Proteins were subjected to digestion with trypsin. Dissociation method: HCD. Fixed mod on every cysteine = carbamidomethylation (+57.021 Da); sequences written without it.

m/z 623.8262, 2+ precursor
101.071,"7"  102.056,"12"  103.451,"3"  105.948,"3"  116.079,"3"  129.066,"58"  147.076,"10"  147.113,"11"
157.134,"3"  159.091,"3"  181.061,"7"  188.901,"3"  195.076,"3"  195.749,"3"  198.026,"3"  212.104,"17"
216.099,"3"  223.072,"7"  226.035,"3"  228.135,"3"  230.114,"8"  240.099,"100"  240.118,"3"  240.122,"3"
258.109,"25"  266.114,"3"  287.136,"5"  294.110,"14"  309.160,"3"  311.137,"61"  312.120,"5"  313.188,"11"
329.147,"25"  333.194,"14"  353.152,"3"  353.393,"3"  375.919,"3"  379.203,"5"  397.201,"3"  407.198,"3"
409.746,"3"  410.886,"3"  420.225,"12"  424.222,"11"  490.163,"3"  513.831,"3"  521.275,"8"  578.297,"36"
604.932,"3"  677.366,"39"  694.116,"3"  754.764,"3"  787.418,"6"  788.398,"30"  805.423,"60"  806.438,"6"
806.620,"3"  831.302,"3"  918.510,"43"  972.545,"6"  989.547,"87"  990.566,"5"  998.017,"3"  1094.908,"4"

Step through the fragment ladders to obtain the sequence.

The precursor has m/z 623.8262 and charge 2+, which gives a neutral mass of 1245.638 Da.

We read the y series from the C-terminus, starting from water plus a proton (19.018):
y1 147.113: +128.095 = K
y2 333.194: +186.081 = W
y3 420.225: +87.031 = S
y4 521.275: +101.050 = T
y5 578.297: +57.022 = G
y6 677.366: +99.069 = V
y7 805.423: +128.057 = Q
y8 918.510: +113.087 = L/I
y9 989.547: +71.037 = A
From: last y ion; to: whole peptide (MH+); difference: 257.10 = a gap consistent with A + W, or C(+57.02) + P, or E + Q

The b ions, taken from the N-terminus, build up from a proton (1.007):
b2 258.109: +257.102 = a gap consistent with A + W, or C(+57.02) + P, or E + Q
b3 329.147: +71.038 = A

These singly charged ions give only part of the sequence: [257.102]ALQVGTSWK. L is written for L/I.

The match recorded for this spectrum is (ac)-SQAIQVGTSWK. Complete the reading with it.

The gap of 257.102 is (ac)-SQ, calculated 257.101.
Total: 1245.635 Da calculated, 1245.638 Da from the precursor.

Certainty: 0.99
Fragment annotation:
101.071,immonium Q
102.056,a1
147.113,y1
159.091,immonium W
228.135,int(QV)
230.114,a2
240.099,b2-H2O
258.109,b2
311.137,b3-H2O
312.120,b3-NH3
313.188,int(QAI)
329.147,b3
333.194,y2
420.225,y3
424.222,b4-H2O
521.275,y4
578.297,y5
677.366,y6
787.418,y7-H2O
788.398,y7-NH3
805.423,y7
918.510,y8
989.547,y9